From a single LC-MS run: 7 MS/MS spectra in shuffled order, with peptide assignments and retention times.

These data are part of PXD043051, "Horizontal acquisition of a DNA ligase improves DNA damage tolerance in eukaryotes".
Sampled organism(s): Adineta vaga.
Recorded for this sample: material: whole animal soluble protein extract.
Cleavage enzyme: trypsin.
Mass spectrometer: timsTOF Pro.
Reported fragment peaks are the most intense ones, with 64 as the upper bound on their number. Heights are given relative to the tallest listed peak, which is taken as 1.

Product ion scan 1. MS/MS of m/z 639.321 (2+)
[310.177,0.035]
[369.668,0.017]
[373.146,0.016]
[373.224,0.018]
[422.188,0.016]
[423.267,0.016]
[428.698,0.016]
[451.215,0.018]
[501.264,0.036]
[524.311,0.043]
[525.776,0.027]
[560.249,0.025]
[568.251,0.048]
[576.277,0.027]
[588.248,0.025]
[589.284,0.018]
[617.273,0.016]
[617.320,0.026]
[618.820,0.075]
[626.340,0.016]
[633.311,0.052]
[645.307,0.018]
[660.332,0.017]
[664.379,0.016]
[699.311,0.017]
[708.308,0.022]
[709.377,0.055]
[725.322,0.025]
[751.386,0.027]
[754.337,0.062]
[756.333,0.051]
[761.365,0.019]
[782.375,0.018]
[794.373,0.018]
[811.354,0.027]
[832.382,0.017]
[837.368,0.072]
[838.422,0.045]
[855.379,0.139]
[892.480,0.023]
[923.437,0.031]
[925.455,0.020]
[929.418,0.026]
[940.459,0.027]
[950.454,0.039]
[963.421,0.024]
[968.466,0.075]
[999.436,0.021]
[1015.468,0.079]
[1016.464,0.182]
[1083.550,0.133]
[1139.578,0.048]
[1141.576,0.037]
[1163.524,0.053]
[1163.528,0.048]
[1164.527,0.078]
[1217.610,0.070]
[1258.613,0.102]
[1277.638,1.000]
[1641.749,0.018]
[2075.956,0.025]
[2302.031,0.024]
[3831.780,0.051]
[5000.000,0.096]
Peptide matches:
* HGPFEWTIYK [0.99]
Peak labels: 1277.638 parent, 855.379 b7, 1083.550 y8, 968.466 b8, 837.368 b7-H2O, 754.337 b6, 568.251 b5, 524.311 y4, 950.454 b8-H2O, 310.177 y2, 423.267 y3
Retention time: 51.0 min

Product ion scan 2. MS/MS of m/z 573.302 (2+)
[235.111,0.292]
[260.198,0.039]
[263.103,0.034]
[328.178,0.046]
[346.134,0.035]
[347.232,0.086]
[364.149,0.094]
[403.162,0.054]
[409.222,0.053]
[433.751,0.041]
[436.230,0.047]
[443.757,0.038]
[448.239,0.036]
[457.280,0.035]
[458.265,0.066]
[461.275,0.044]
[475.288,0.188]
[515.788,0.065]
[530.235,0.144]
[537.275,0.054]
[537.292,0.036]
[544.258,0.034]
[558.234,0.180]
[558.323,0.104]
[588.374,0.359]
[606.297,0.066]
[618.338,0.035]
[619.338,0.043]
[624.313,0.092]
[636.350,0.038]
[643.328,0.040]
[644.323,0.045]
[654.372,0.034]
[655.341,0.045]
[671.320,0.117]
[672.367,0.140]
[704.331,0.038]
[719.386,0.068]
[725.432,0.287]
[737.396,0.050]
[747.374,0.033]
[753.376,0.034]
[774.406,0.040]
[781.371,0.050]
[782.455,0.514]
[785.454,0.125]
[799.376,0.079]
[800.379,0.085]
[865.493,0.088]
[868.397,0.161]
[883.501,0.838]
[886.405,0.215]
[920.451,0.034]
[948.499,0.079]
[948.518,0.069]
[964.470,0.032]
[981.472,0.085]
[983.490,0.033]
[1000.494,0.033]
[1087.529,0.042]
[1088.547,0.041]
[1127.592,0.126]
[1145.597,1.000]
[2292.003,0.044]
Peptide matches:
* DFTGHIQSLK [0.99]
Peak labels: 1145.597 parent, 883.501 y8, 782.455 y7, 588.374 y5, 235.111 a2, 725.432 y6, 886.405 b8, 475.288 y4, 558.234 b5, 868.397 b8-H2O, 530.235 a5, 671.320 b6, 364.149 b3, 865.493 y8-H2O, 347.232 y3, 981.472 b9-H2O, 799.376 b7, 458.265 y4-NH3, 515.788 y9++, 403.162 b4-H2O, 409.222 int. TGHI, 781.371 b7-H2O, 436.230 int. GHIQ, 260.198 y2, 457.280 y4-H2O, 346.134 b3-H2O, 263.103 b2
Retention time: 31.9 min

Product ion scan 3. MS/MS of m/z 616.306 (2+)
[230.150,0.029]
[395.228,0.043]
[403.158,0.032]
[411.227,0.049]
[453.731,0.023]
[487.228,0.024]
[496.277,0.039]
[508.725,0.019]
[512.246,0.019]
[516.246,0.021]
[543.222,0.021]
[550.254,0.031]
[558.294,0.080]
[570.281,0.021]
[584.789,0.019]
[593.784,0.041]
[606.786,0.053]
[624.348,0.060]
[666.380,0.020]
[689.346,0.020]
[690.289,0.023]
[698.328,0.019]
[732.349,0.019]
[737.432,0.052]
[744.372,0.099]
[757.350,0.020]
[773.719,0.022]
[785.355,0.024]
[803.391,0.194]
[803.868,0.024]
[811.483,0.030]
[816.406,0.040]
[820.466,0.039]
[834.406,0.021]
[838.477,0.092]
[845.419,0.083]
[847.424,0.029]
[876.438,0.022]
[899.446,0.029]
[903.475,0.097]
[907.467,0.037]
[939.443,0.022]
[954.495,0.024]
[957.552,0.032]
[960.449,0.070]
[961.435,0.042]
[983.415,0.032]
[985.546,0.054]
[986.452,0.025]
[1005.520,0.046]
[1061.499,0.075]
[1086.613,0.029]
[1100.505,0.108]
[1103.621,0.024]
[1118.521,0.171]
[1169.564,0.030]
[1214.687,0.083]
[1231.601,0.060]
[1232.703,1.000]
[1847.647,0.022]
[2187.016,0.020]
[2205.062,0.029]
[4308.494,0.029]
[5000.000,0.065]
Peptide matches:
* LGTDTWFYTK [0.99]
Peak labels: 1118.521 y9, 1100.505 y9-H2O, 744.372 y5, 845.419 y6, 558.294 y4, 1061.499 y8, 960.449 y7, 1231.601 parent, 411.227 y3, 230.150 y2-H2O
Retention time: 54.5 min

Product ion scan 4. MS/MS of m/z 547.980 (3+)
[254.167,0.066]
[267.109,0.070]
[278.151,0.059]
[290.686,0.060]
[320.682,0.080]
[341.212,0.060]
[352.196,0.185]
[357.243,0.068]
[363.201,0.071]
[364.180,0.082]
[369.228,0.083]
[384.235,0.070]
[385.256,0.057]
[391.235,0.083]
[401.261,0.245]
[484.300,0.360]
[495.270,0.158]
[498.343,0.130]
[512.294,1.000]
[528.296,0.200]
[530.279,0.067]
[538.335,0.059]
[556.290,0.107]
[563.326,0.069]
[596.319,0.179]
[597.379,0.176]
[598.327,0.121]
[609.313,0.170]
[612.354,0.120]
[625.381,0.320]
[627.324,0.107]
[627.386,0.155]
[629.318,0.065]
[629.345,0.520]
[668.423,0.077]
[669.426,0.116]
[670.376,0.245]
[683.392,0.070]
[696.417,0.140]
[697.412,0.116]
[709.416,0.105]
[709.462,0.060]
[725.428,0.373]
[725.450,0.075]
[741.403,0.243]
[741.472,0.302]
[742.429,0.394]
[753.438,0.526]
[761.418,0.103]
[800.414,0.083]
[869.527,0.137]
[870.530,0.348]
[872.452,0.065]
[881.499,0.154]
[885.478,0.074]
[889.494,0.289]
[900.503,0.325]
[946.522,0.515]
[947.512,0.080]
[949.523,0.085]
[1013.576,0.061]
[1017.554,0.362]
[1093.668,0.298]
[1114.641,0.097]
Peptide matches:
* LRNQIAGFITHLMK [0.99]
Peak labels: 512.294 b4, 753.438 b7, 629.345 y5, 946.522 y8, 742.429 y6, 1017.554 y9, 484.300 a4, 900.503 b8, 625.381 b5, 889.494 y7, 528.296 y4, 352.196 int. ITH, 597.379 a5, 495.270 b4-NH3, 696.417 b6, 1114.641 b10, 391.235 y3, 668.423 a6, 363.201 y6-NH3++, 384.235 b3, 1013.576 b9, 278.151 y2
Retention time: 63.9 min

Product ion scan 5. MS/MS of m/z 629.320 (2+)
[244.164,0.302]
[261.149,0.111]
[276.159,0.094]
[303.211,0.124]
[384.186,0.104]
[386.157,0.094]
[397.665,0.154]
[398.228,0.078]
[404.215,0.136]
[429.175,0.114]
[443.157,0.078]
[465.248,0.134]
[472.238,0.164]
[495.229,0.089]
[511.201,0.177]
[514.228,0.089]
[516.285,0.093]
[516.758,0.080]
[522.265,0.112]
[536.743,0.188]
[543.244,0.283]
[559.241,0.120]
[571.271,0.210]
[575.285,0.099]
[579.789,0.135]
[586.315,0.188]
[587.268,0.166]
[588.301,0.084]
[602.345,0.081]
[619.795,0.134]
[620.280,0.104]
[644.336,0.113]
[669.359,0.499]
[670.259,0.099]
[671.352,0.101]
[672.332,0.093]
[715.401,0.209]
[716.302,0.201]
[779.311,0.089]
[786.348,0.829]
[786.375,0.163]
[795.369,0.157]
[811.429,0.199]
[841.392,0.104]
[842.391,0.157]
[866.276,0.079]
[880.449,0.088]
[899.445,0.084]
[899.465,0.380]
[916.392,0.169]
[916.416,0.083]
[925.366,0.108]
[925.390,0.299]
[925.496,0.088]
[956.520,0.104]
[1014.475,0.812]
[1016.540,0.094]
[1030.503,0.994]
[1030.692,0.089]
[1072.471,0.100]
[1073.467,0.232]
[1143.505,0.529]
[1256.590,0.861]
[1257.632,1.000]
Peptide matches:
* VQAEDKDIDPK [0.95]
Peak labels: 1257.632 parent, 1030.503 y9, 1014.475 b9, 244.164 y2, 543.244 b5, 571.271 y10-NH3++, 715.401 y6, 472.238 int. DKDI, 786.375 b7, 579.789 y10++, 899.445 b8
Retention time: 10.8 min

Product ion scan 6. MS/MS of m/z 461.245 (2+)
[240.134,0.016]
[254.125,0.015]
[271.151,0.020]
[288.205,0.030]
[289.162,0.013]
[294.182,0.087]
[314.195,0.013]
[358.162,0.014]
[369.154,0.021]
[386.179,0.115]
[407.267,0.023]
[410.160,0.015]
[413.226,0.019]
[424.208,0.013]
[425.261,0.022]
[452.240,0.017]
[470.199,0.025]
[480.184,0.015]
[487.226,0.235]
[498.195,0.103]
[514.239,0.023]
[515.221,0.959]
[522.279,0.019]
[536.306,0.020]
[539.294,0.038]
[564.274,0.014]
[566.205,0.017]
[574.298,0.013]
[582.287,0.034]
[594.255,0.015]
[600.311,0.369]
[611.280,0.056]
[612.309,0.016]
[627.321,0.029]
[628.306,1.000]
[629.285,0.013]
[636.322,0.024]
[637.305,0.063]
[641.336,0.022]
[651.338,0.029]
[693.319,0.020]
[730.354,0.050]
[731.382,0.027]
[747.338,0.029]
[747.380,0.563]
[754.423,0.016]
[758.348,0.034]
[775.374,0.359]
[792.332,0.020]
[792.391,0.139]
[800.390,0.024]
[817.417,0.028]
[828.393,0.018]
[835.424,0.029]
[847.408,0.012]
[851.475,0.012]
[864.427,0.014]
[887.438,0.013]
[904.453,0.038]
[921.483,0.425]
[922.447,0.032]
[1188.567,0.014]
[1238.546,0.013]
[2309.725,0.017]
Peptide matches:
* NRDELFK [0.99]
Peak labels: 628.306 b5, 515.221 b4, 747.380 a6, 921.483 parent, 600.311 a5, 775.374 b6, 487.226 a4, 386.179 b3, 498.195 b4-NH3, 294.182 y2, 611.280 b5-NH3, 758.348 b6-NH3, 651.338 y5, 407.267 y3, 369.154 b3-NH3, 536.306 y4, 271.151 b2, 452.240 parent-H2O++, 254.125 b2-NH3, 358.162 int. DEL
Retention time: 10.3 min

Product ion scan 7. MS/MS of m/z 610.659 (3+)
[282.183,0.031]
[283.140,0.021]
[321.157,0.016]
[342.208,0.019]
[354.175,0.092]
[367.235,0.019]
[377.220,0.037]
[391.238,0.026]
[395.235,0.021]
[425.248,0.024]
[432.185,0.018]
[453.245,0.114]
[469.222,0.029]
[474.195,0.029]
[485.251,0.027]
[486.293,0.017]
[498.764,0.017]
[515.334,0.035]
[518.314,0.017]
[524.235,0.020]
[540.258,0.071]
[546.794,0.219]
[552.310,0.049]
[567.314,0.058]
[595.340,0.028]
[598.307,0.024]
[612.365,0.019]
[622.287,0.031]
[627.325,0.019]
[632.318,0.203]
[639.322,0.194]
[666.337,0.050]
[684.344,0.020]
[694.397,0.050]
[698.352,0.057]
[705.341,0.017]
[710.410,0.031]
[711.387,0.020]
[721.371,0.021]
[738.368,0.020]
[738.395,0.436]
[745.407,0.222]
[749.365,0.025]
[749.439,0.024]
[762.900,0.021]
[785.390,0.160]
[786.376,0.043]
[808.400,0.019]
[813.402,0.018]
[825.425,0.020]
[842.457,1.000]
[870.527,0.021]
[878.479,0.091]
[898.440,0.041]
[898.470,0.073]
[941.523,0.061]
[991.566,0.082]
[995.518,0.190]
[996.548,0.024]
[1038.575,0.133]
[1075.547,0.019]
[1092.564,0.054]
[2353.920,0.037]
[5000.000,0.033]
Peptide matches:
* WPGQAVVPPISMATTFK [0.99]
Peak labels: 738.395 b7, 745.407 y14++, 546.794 y10++, 639.322 b6, 995.518 y9, 785.390 y7, 453.245 int. PGQAV, 354.175 int. PGQA, 898.470 y8, 540.258 b5, 567.314 y5, 698.352 y6, 1092.564 y10, 377.220 y3-H2O, 622.287 b6-NH3, 469.222 b4, 395.235 y3, 283.140 int. PGQ, 721.371 b7-NH3, 1075.547 y10-NH3, 367.235 int. AVVP
Retention time: 80.1 min